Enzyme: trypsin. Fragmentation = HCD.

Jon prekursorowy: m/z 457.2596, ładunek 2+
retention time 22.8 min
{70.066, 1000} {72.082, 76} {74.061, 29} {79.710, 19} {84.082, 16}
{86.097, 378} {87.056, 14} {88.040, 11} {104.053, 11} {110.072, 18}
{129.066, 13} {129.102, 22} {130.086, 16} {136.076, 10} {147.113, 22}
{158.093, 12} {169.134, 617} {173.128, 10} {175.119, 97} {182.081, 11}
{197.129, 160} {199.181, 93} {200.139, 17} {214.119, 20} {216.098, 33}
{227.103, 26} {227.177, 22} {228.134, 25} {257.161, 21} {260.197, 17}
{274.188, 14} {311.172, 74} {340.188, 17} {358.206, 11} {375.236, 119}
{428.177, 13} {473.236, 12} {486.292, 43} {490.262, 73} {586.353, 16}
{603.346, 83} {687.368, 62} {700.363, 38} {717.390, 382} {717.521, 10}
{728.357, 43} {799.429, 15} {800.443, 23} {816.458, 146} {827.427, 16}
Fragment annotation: 175.119 -> y1 +R, 274.188 -> y2 +V, 375.236 -> y3 +T, 490.262 -> y4 +D, 603.346 -> y5 +L, 717.390 -> y6 +N, 816.458 -> y7 +V, 197.129 -> b2 +PV, 311.172 -> b3 +N, 158.093 -> y1-NH3, 257.161 -> y2-NH3, 358.206 -> y3-NH3, 473.236 -> y4-NH3, 700.363 -> y6-NH3, 799.429 -> y7-NH3, 169.134 -> a2, 200.139 -> NL-CO internal, 214.119 -> VN internal, 228.134 -> NL internal, 70.066 -> P immonium, 72.082 -> V immonium, 74.061 -> T immonium, 86.097 -> L/I immonium, 87.056 -> N immonium, 88.040 -> D immonium
Assignment: PVNLDTVR
Match confidence: almost certain, 99%
Next best: none
Mods: none; Molecular formula: C39H68N12O13; Calculated monoisotopic mass: 912.5029 Da; Precursor error: +1.9 ppm; Intensity explained: 85%; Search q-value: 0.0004; Measured neutral mass: 912.505 Da; Stretches of unproven order: none